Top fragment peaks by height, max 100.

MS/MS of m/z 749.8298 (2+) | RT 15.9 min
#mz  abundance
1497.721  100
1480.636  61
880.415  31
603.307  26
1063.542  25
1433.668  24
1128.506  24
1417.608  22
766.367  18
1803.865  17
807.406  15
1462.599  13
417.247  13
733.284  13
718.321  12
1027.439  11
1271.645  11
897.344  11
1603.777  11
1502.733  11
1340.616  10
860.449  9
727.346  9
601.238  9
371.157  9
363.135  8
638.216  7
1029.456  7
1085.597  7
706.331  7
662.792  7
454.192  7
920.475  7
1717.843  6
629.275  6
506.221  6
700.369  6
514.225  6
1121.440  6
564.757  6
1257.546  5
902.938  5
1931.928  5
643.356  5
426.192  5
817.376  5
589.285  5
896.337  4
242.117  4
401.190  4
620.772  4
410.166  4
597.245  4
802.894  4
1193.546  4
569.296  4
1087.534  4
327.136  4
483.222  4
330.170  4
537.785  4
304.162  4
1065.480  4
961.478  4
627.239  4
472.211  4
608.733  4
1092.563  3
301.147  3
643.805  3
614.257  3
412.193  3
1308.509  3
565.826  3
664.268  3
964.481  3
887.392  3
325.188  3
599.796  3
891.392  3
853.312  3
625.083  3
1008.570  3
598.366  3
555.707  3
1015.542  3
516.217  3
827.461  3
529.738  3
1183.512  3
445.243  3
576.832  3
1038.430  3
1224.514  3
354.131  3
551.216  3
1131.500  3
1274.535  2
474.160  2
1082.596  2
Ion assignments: 242.117 -> b2; 304.162 -> y2; 354.131 -> b3-NH3; 363.135 -> internal-TM[Oxidation]N; 371.157 -> b3; 417.247 -> y3; 454.192 -> b4-H2O; 472.211 -> b4; 514.225 -> y8++; 564.757 -> y9++; 601.238 -> b5-H2O; 603.307 -> y5; 620.772 -> y10-NH3++; 629.275 -> y10++; 733.284 -> b6; 766.367 -> y6; 880.415 -> y7; 896.337 -> b7; 1027.439 -> y8; 1128.506 -> y9; 1131.500 -> b10-CH4SO; 1193.546 -> y10-CH4SO; 1257.546 -> y10
Candidate: [Formyl]-NVETM[Oxidation]NYADIER
Estimated probability: 85%
Modified residues: formylation on the N-terminus and oxidation on M5; Monoisotopic mass: 1497.6406 Da; Precursor mass error: +3.0 ppm; Share of listed intensity explained: 27%; Cleavages seen: 8 of 11; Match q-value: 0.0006; From protein: Dihydrolipoyllysine-residue succinyltransferase component of 2-oxoglutarate dehydrogenase complex, mitochondrial (Dlst, Q9D2G2); Taxon: Mus musculus; Measured neutral mass: 1497.645 Da

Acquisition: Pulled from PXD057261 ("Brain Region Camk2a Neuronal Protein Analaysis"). Sample from Mus musculus. Conditions of this sample: extract: BONCAT-labelled protein enrichment (DBCO beads). Peptides were produced with trypsin as the protease. Run on timsTOF Pro.